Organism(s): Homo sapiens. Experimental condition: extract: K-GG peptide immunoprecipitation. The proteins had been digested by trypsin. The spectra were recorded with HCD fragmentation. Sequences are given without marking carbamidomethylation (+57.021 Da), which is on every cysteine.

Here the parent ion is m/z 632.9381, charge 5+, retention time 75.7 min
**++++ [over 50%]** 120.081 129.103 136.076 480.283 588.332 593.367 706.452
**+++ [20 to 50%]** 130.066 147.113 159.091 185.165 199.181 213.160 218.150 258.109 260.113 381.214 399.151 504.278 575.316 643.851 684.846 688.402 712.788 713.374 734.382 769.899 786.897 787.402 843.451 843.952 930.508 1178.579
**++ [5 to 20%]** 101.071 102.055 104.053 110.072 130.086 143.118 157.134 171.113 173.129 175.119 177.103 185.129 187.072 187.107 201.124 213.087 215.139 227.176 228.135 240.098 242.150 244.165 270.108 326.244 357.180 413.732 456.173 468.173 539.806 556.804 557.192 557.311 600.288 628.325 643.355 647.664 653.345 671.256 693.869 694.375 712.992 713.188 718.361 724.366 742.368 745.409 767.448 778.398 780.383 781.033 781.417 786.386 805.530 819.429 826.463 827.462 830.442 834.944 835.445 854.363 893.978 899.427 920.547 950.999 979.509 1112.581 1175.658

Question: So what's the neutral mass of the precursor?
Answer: A neutral mass of 3159.654 Da follows from (m/z − 1.00728) × 5.

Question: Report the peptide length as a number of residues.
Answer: The peptide is 28 residues long.

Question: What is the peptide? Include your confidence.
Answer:
  KGNHYILNGNKFWITNGPDADVLIVYAK (almost certain, 99%)

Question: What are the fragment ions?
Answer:
* 147.11 = y(1) +K
* 218.15 = y(2) +A
* 381.21 = y(3) +Y
* 480.28 = y(4) +V
* 593.37 = y(5) +I
* 706.45 = y(6) +L
* 920.55 = y(8) +DV
* 600.29 = b(5)
* 713.37 = b(6) +I
* 826.46 = b(7) +L
* 413.73 = b(7)++
* 693.87 = b(12)++
* 843.45 = b(14)++ +WI
* 893.98 = b(15)++ +T
* 951.00 = b(16)++ +N
* 979.51 = b(17)++ +G
* 653.35 = b(17)+++
* 1178.58 = b(21)++
* 129.10 = y(1)-H2O
* 130.09 = y(1)-NH3
* 201.12 = y(2)-NH3
* 778.40 = b(13)-NH3++
* 834.94 = b(14)-NH3++
* 270.11 = internal GPD
* 326.24 = internal VLI
* 399.15 = internal PDAD
* 110.07 = H immonium
* 120.08 = F immonium
* 136.08 = Y immonium
* 159.09 = W immonium
* 694.38 = b(12)++ iso1
* 827.46 = b(7) iso1
* 835.45 = b(14)-NH3++ iso1
* 843.95 = b(14)++ iso1

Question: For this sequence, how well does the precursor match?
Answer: Theoretical m/z = 632.9374, thus error = +1.1 ppm.

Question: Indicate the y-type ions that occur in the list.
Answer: y1, y2, y3, y4, y5, y6 and y8.

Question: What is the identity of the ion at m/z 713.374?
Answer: m/z 713.374: b(6), the first 6 residues (KGNHYI), charge 1+.

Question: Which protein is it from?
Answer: Isovaleryl-CoA dehydrogenase, mitochondrial (IVD, P26440), residues 186 to 213.